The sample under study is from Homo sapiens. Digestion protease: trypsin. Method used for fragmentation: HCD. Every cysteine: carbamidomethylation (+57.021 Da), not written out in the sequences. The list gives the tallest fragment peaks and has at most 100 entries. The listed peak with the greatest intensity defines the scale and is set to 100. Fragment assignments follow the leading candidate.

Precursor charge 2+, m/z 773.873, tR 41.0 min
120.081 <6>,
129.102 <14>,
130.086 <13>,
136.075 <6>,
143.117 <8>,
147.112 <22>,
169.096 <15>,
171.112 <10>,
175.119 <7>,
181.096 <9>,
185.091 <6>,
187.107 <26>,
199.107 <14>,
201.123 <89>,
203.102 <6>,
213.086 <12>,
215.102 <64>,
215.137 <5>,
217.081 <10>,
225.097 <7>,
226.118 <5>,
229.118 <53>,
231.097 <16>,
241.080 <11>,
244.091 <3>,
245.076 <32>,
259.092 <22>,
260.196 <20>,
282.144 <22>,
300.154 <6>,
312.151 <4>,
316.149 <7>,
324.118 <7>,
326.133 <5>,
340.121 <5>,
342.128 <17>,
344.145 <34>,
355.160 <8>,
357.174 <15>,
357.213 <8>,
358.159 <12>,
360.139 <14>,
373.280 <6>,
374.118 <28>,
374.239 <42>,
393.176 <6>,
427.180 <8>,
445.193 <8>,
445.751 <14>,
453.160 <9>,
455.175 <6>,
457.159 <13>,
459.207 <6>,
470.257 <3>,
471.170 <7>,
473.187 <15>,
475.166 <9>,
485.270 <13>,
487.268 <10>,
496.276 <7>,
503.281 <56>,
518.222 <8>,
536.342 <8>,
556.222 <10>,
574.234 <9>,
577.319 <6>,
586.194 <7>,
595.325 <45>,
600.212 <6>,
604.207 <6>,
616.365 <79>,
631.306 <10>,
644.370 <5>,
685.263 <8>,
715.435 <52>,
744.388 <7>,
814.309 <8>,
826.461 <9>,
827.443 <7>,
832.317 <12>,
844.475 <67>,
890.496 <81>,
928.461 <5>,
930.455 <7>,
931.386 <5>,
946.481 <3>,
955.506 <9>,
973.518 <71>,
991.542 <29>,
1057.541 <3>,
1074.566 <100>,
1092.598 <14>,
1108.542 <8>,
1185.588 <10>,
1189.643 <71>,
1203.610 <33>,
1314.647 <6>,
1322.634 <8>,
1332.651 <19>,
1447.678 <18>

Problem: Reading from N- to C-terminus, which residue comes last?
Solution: Residue: lysine (K).

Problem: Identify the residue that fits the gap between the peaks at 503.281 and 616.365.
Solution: A gap of 113.084 fits leucine or isoleucine (L/I), residue mass 113.084.

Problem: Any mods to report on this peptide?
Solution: Yes, specifically deamidation on Q6.

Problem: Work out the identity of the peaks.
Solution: y1-H2O = 129.102, y1-NH3 = 130.086, y1 = 147.112, a2 = 187.107, int EV-CO = 201.123, int ET-CO = 203.102, int ET-H2O = 213.086, b2 = 215.102, int DE-CO = 217.081, int EV = 229.118, int ET = 231.097, int EE-H2O = 241.080, int EN = 244.091, int DE = 245.076, int EE = 259.092, y2 = 260.196, a3 = 316.149, b3-H2O = 326.133, int EET-H2O = 342.128, b3 = 344.145, int LEN = 357.174, y3-NH3 = 357.213, int Q(deam)EV = 358.159, int EET = 360.139, int DEE = 374.118, y3 = 374.239, a4 = 445.193, b4-H2O = 455.175, int TQ(deam)EV = 459.207, int LENL = 470.257, b4 = 473.187, int DEET = 475.166, y4-H2O = 485.270, y4 = 503.281, b5-H2O = 556.222, b5 = 574.234, y5 = 616.365, b6-H2O = 685.263, y6 = 715.435, b7-H2O = 814.309, y7-H2O = 826.461, y7-NH3 = 827.443, b7 = 832.317, y7 = 844.475, b8 = 931.386, y8-H2O = 955.506, y8 = 973.518, y9-NH3 = 1057.541, y9 = 1074.566, y10-H2O = 1185.588, y10 = 1203.610, y11-H2O = 1314.647, y11 = 1332.651, y12 = 1447.678

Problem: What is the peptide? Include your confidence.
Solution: VDEETQ(deam)EVLENLK 0.99

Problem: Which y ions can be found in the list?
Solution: y1, y2, y3, y4, y5, y6, y7, y8, y9, y10, y11 and y12.